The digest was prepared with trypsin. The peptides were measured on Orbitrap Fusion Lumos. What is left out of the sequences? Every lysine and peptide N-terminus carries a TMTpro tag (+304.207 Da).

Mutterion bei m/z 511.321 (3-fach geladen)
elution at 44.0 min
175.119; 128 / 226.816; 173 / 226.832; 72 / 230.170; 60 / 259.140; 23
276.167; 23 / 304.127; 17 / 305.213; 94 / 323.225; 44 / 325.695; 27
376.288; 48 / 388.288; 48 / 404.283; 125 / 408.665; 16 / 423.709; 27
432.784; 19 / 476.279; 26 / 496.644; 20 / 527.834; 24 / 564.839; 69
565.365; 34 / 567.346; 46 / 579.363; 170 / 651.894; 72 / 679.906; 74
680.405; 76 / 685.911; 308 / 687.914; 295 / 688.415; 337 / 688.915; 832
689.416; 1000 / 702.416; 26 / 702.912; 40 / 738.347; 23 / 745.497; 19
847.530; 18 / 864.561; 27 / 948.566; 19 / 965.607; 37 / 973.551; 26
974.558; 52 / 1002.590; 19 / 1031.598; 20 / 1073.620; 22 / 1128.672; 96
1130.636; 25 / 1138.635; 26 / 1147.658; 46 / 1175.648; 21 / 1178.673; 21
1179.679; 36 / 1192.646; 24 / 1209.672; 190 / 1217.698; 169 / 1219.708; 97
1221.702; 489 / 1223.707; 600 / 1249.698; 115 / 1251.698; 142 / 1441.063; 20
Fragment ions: 175.119 [y(1)] | 259.140 [y(2)-NH3] | 276.167 [y(2)] | 305.213 [cleaved tag] | 376.288 [a(1)] | 404.283 [b(1)] | 432.784 [y(5)^2+] | 564.839 [y(7)^2+] | 567.346 [b(2)] | 579.363 [b(5)^2+] | 847.530 [y(5)-NH3] | 864.561 [y(5)] | 965.607 [y(6)] | 1128.672 [y(7)]
Sequences that fit:
#1 VYTGKVTR, 90%
Elemental formula: C57[13C]14H120N14[15N]4O18; Matched intensity: 14%; Observed mass: 1530.941 Da; Order not fixed by the main ion series: G4-K5